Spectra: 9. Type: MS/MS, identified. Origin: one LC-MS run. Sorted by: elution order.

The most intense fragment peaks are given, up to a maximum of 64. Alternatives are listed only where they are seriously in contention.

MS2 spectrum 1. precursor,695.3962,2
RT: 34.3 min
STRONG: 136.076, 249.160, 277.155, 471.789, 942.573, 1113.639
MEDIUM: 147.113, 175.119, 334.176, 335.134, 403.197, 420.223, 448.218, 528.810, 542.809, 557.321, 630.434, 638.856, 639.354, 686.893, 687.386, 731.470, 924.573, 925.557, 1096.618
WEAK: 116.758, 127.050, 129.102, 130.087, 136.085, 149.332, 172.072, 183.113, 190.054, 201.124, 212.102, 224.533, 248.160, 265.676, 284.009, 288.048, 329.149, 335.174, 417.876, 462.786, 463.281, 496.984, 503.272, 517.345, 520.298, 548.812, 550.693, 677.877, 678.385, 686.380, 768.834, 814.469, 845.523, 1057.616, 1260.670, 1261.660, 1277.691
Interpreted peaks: 129.10: y1-18; 130.09: y1-17; 136.08: Imm-Y; 147.11: y1; 172.07: internal GN; 212.10: internal NP; 248.16: y2; 249.16: a2; 277.16: b2; 334.18: b3; 335.13: internal YGN; 420.22: a4; 448.22: b4; 462.79: y8-18^2+; 463.28: y8-17^2+; 471.79: y8^2+; 517.35: y4; 520.30: y9-17^2+; 528.81: y9^2+; 548.81: y10-17^2+; 557.32: y10^2+; 630.43: y5; 638.86: y11^2+; 639.35: y11^2+ isotope; 731.47: y6; 845.52: y7; 924.57: y8-18; 925.56: y8-17; 942.57: y8; 1096.62: y10-17; 1113.64: y10
Proposed sequence: LYGNPNTLRLTK [0.99]
Molecular formula: C62H104N18O18 | Calculated monoisotopic mass: 1388.7776 Da | Organism: Homo sapiens

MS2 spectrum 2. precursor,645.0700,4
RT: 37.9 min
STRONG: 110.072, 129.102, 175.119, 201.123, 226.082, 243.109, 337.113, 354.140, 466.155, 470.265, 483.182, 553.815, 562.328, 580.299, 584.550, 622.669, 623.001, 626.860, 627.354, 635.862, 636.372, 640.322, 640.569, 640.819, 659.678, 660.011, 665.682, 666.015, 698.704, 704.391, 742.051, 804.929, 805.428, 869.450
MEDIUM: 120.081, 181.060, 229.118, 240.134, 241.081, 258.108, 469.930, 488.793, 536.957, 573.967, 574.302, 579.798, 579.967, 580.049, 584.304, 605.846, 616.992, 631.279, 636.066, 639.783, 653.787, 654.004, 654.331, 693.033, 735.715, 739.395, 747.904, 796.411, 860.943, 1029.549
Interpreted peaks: 110.07: Imm-H; 120.08: Imm-F; 175.12: y1; 201.12: internal EV-28; 226.08: b2; 229.12: internal EV; 243.11: internal NQ; 258.11: internal QE; 337.11: b3-17; 354.14: b3; 466.16: b4-17; 483.18: b4; 553.82: y9-18^2+; 580.30: y14^3+; 623.00: y15^3+; 627.35: y10-18^2+; 640.57: precursor-18^4+; 640.82: precursor-17^4+; 653.79: b11^2+; 666.02: y16^3+; 739.40: y12-18^2+; 742.05: y18^3+; 796.41: y13-18^2+; 805.43: y13^2+; 860.94: y14-18^2+
Proposed sequence: [Gln->pyro-Glu]-QNQEVEKENSHFFVATFVRER [0.90]
Molecular formula: C114H169N33O36 | Calculated monoisotopic mass: 2576.2408 Da | Organism: Homo sapiens

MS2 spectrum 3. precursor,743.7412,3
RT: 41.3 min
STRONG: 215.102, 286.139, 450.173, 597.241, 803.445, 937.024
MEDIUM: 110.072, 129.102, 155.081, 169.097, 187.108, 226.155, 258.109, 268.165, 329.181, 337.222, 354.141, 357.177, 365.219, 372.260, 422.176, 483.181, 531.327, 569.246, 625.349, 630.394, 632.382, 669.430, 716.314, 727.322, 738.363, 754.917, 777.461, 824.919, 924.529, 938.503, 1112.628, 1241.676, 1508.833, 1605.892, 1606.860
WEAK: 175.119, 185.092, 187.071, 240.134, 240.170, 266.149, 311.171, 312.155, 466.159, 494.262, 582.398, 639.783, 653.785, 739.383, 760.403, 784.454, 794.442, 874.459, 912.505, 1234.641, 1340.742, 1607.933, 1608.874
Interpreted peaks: 129.10: y1-18; 155.08: internal PG; 169.10: internal AP; 185.09: internal SP; 187.07: internal DA; 187.11: a2; 215.10: b2; 226.16: internal PK; 240.13: internal AAP; 258.11: internal DAA; 266.15: internal PPA; 268.17: internal PGI; 286.14: b3; 329.18: a4; 357.18: b4; 365.22: internal PGIP; 372.26: y3; 494.26: internal PPAVE; 582.40: y5; 669.43: y6; 754.92: y14^2+; 784.45: y7; 794.44: y15-18^2+; 803.45: y15^2+; 912.51: y8; 937.02: y18^2+; 1112.63: y10; 1241.68: y11; 1340.74: y12; 1508.83: y14; 1605.89: y15
Proposed sequence: VDAAPGIPPAVESIQDSPLPKK [0.99]
Molecular formula: C100H165N25O32 | Calculated monoisotopic mass: 2228.2052 Da | Organism: Homo sapiens

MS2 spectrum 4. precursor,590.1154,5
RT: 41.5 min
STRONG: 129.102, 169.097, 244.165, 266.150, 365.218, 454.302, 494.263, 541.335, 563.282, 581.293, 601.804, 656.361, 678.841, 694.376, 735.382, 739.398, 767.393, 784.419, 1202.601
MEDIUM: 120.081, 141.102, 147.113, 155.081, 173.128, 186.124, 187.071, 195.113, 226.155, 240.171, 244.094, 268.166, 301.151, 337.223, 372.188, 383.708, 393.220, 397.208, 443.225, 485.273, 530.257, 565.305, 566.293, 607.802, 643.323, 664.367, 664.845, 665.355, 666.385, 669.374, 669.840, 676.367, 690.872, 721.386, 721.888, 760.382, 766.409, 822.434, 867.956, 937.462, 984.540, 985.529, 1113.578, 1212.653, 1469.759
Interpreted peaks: 129.10: y1-18; 147.11: y1; 155.08: internal PG; 169.10: b2-17; 186.12: b2; 187.07: internal DA; 195.11: internal PP; 226.16: y2-18; 244.09: internal QD; 244.17: y2; 266.15: internal PPA; 268.17: internal PGI; 301.15: b3; 365.22: internal PGIP; 372.19: b4; 383.71: y7-18^2+; 397.21: internal PAVE; 443.23: b5; 454.30: y4; 494.26: internal PPAVE; 530.26: b6; 541.34: y5; 581.29: internal PPAVES; 601.80: b13^2+; 656.36: y6; 669.84: b15-18^2+; 678.84: b15^2+; 690.87: y13^2+; 735.38: b16^2+; 739.40: y14^2+; 766.41: y7-18; 767.39: y7-17; 784.42: y7; 867.96: b19^2+; 984.54: y9; 1113.58: y10; 1202.60: b13; 1212.65: y11; 1469.76: b16
Proposed sequence: GKDAASSTKVDAAPGIPPAVESIQDSPLPK [0.99]
Molecular formula: C128H212N34O45 | Calculated monoisotopic mass: 2945.5346 Da | Organism: Homo sapiens

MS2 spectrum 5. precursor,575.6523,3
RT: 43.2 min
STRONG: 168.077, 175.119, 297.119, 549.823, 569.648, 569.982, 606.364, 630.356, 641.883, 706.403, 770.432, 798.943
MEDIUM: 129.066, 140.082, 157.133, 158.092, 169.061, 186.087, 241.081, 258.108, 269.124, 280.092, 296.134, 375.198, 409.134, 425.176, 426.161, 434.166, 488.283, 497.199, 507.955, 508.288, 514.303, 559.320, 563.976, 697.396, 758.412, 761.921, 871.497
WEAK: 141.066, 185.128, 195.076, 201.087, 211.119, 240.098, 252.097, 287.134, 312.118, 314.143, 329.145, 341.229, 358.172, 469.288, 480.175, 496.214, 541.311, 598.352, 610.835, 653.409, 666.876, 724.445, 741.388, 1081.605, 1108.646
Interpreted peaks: 157.13: internal AL-28; 158.09: a2; 168.08: b2-18; 169.06: b2-17; 175.12: y1; 185.13: internal AL; 186.09: b2; 201.09: internal EA; 240.10: internal QE-18; 258.11: internal QE; 287.13: y2-17; 296.13: b3-18; 297.12: b3-17; 314.14: b3; 329.15: internal QEA; 341.23: internal LAR; 358.17: y3-17; 375.20: y3; 425.18: b4-18; 426.16: b4-17; 469.29: internal ARLQ; 488.28: y4; 496.21: b5-18; 497.20: b5-17; 514.30: y9^2+; 541.31: y5-18; 549.82: y10^2+; 559.32: y5; 569.65: precursor-18^3+; 569.98: precursor-18^3+ isotope; 606.36: y11^2+; 630.36: y6; 641.88: y12^2+; 666.88: b13-18^2+; 697.40: y13-18^2+; 706.40: y13^2+; 741.39: y7-17; 758.41: y7; 761.92: y14-17^2+; 770.43: y14^2+; 798.94: y15^2+; 871.50: y8; 1081.61: y10-17
Proposed sequence: QGQEALARLQAALAER [0.99]
Molecular formula: C72H125N25O24 | Calculated monoisotopic mass: 1723.9329 Da | Organism: Homo sapiens

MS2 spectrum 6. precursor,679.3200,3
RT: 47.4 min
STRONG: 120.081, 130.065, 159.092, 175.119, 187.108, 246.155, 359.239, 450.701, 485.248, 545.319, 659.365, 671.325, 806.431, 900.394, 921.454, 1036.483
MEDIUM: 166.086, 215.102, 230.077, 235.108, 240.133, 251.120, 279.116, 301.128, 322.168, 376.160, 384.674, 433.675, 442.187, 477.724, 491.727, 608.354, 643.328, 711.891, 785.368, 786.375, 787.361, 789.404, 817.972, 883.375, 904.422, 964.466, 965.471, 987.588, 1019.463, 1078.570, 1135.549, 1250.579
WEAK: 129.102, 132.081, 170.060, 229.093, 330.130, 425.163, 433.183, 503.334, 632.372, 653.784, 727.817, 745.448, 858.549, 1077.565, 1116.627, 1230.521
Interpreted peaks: 120.08: Imm-F; 159.09: Imm-W; 175.12: y1; 187.11: internal DV-28; 215.10: internal DV; 229.09: internal NN; 230.08: internal ND; 235.11: b4-17^2+; 240.13: b2-18; 246.16: y2; 301.13: internal NW; 330.13: internal DVD; 359.24: y3; 384.67: b6-18^2+; 442.19: b7-18^2+; 485.25: internal NWLA; 491.73: b8-18^2+; 545.32: y4; 659.37: y5; 789.40: y6-17; 806.43: y6; 883.38: b7-18; 904.42: y7-17; 921.45: y7; 1019.46: y8-17; 1036.48: y8; 1135.55: y9; 1250.58: y10
Proposed sequence: [Acetyl]-SKNNWNDVDDFNWLAR [0.90]
Molecular formula: C90H126N26O29 | Calculated monoisotopic mass: 2034.9184 Da | Organism: Homo sapiens

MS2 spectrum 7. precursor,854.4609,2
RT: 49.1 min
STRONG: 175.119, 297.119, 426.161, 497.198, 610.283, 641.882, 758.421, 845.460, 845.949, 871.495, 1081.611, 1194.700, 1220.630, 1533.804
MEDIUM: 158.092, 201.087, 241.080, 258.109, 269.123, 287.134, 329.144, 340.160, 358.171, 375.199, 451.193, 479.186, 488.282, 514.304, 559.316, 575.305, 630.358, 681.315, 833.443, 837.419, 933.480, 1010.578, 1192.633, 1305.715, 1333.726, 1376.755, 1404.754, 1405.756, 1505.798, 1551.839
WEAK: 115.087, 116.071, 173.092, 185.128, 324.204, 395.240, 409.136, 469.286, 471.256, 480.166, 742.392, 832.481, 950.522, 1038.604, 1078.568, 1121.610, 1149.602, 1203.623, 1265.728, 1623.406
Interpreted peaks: 158.09: y1-17; 173.09: internal EA-28; 175.12: y1; 185.13: internal AL; 201.09: internal EA; 258.11: internal QE; 269.12: a3; 287.13: y2-17; 297.12: b3; 329.14: internal QEA; 358.17: y3-17; 375.20: y3; 409.14: b4-17; 426.16: b4; 469.29: internal ARLQ; 471.26: y4-17; 479.19: b5-18; 480.17: b5-17; 488.28: y4; 497.20: b5; 514.30: y9^2+; 559.32: y5; 575.31: b11^2+; 610.28: b6; 630.36: y6; 641.88: y12^2+; 681.32: b7; 758.42: y7; 837.42: b8; 845.46: precursor-18^2+; 845.95: precursor-17^2+; 871.50: y8; 933.48: b9-17; 1010.58: y9-17; 1078.57: b10; 1081.61: y10-17; 1121.61: a11; 1149.60: b11; 1194.70: y11-17; 1203.62: b12-17; 1220.63: b12; 1265.73: y12-17; 1333.73: b13; 1376.76: a14; 1404.75: b14; 1505.80: a15; 1533.80: b15
Proposed sequence: [Gln->pyro-Glu]-QGQEALARLQAALAER [0.99]
Molecular formula: C72H122N24O24 | Calculated monoisotopic mass: 1706.9064 Da | Organism: Homo sapiens

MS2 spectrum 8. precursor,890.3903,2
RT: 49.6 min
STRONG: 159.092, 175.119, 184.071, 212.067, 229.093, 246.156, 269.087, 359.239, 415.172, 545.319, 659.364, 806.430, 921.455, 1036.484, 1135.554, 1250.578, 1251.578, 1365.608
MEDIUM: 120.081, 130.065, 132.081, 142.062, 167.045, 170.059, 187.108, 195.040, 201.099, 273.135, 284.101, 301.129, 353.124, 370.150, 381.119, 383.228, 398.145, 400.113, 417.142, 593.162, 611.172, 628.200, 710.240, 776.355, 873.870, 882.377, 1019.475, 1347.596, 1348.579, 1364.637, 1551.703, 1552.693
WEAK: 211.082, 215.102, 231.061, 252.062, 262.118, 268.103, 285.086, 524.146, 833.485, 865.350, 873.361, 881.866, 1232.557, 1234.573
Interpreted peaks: 120.08: Imm-F; 159.09: Imm-W; 175.12: y1; 187.11: internal DV-28; 201.10: a2; 211.08: b2-18; 212.07: b2-17; 215.10: internal DV; 229.09: b2; 231.06: internal N[Deamidated]D; 246.16: y2; 262.12: internal FN; 273.14: internal NW-28; 301.13: internal NW; 359.24: y3; 398.15: b3-17; 415.17: b3; 417.14: internal WN[Deamidated]D; 545.32: y4; 628.20: b5-17; 659.36: y5; 806.43: y6; 921.46: y7; 1036.48: y8; 1135.55: y9; 1250.58: y10; 1251.58: y10 isotope; 1347.60: y11-18; 1348.58: y11-17; 1365.61: y11
Proposed sequence: NNWN[Deamidated]DVDDFNWLAR [0.99]
Molecular formula: C79H106N22O26 | Calculated monoisotopic mass: 1778.7649 Da | Organism: Homo sapiens

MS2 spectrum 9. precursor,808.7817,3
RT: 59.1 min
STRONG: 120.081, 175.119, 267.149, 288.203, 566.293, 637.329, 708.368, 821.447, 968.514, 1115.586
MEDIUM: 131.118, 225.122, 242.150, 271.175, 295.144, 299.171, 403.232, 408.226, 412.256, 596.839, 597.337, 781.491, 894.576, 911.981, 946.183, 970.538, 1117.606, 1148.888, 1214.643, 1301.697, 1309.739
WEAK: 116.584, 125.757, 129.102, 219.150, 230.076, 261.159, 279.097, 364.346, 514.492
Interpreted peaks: 120.08: Imm-F; 175.12: y1; 225.12: b2-17; 230.08: internal ND; 242.15: b2; 261.16: internal FL; 267.15: internal FF-28; 271.18: a3; 279.10: internal YD; 288.20: y2; 295.14: internal FF; 299.17: b3; 403.23: y3; 408.23: internal FFL; 412.26: b4; 566.29: y4; 596.84: b11-18^2+; 597.34: b11-18^2+ isotope; 637.33: y5; 708.37: y6; 781.49: b7; 821.45: y7; 894.58: b8; 968.51: y8; 1115.59: y9; 1214.64: y10; 1301.70: y11; 1309.74: b12
Proposed sequence: LQGLQKLINDSVFFLAAYDLR [0.99]
Molecular formula: C113H178N28O31 | Calculated monoisotopic mass: 2423.3213 Da | Organism: Homo sapiens

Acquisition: Sample species: Homo sapiens. The proteins underwent trypsin digestion. Fragmentation used: HCD.